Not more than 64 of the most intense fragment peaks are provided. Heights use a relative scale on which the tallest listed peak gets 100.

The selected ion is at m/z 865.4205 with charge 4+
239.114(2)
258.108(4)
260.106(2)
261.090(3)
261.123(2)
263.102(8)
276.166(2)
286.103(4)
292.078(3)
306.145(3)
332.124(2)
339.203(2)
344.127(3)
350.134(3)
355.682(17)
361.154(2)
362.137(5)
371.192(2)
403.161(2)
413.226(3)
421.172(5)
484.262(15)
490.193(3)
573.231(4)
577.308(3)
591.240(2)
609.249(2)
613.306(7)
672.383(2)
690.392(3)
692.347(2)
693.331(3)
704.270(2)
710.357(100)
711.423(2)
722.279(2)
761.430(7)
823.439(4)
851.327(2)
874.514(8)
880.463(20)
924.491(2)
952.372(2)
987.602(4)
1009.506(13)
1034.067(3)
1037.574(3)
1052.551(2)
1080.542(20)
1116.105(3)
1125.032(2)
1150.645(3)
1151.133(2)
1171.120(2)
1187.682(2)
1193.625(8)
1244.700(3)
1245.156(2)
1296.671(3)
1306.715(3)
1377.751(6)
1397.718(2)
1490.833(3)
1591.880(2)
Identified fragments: 276.166 (y2 +TR); 413.226 (y3 +H); 484.262 (y4 +A); 613.306 (y5 +E); 710.357 (y6 +P); 355.682 (y6(2+)); 823.439 (y7 +I); 880.463 (y8 +G); 1009.506 (y9 +E); 1080.542 (y10 +A); 1193.625 (y11 +I); 1306.715 (y12 +I); 1377.751 (y13 +A); 1490.833 (y14 +I); 1591.880 (y15 +T); 1034.067 (y19(2+)); 1245.156 (y22(2+) +MQY); 306.145 (b3 +SAF); 421.172 (b4 +D); 609.249 (b6 +ST); 692.347 (y6-H2O); 693.331 (y6-NH3); 1171.120 (y21-NH3(2+)); 403.161 (b4-H2O); 490.193 (b5-H2O); 591.240 (b6-H2O); 722.279 (b7-H2O); 851.327 (b8-H2O); 952.372 (b9-H2O); 239.114 (int HT); 258.108 (int AEG); 260.106 (int MQ); 261.090 (int ME); 261.123 (int YP); 263.102 (int FD); 332.124 (int FDS-H2O); 339.203 (int PQI); 344.127 (int TME-H2O); 350.134 (int FDS); 361.154 (int TMQ); 362.137 (int TME); 371.192 (int IAEG); 577.308 (int PQIHT); 690.392 (int PQIHTI)
Putative peptide: SAFDSTMETMQYPQIHTIAIIAEGIPEAHTR
Probability correct: 99%
Alternatives: none close
Mods: none; Monoisotopic mass: 3457.6646 Da; Mass error: -3.4 ppm; Share of listed intensity explained: 83%; Bonds covered: 19 of 30; Residues the ladder does not order: S1-F3, S5-T6, M7-T9, M10-Y12, P13-H16, T30-R31

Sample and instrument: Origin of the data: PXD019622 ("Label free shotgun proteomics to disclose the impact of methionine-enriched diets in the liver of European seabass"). The sample analysed here came from Dicentrarchus labrax. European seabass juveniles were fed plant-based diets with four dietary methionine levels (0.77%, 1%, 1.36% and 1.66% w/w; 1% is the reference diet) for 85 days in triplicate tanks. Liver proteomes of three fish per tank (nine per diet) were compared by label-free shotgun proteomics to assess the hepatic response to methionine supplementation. Experimental condition: material: liver; time: 85 days of feeding. The digest was prepared with trypsin. The instrument used was Q Exactive.